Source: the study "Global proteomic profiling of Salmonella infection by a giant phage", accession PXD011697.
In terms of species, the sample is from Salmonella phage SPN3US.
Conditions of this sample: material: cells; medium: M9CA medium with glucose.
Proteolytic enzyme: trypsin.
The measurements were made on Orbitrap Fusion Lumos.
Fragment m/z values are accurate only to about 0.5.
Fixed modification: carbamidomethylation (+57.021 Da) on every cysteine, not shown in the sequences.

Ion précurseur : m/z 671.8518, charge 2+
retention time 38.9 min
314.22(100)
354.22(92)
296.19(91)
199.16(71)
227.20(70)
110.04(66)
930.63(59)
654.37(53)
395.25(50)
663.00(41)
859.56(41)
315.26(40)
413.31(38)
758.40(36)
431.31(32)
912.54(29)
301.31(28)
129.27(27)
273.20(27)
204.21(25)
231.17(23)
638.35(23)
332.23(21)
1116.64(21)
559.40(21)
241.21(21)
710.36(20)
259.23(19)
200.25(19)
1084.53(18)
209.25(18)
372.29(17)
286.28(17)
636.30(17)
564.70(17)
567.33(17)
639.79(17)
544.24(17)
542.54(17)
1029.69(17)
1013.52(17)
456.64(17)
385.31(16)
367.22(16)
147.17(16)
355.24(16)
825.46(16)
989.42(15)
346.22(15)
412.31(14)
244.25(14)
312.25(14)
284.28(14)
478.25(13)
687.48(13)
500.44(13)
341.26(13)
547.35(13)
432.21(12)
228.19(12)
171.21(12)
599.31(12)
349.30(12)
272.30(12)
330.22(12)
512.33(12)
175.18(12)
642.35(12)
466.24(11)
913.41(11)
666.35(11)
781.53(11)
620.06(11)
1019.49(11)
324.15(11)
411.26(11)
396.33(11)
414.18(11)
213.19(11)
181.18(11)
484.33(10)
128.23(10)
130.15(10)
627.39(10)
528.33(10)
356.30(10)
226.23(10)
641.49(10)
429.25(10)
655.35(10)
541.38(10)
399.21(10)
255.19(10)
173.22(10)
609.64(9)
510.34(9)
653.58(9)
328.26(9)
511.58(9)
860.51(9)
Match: (+26)-EASVATAQQVQGK, 0.85
Mods: an acetaldehyde adduct on the N-terminus | Mass error: +0.2 ppm | Explained intensity: 46% | Bond coverage: 11 of 12 | Neutral mass: 1341.689 Da
Fragment ions: 128.23 a1, 147.17 y1, 199.16 a2, 204.21 y2, 209.25 b2-18, 227.20 b2, 286.28 a3, 296.19 b3-18, 314.22 b3, 332.23 y3, 385.31 a4, 395.25 b4-18, 396.33 b4-18 iso1, 413.31 b4, 414.18 b4 iso1, 431.31 y4, 432.21 y4 iso1, 484.33 b5, 541.38 y5-18, 559.40 y5, 567.33 b6-18, 638.35 b7-18, 663.00 p-18^2, 687.48 y6, 758.40 y7, 859.56 y8, 860.51 y8 iso1, 912.54 b9, 913.41 b9 iso1, 930.63 y9, 1029.69 y10, 1116.64 y11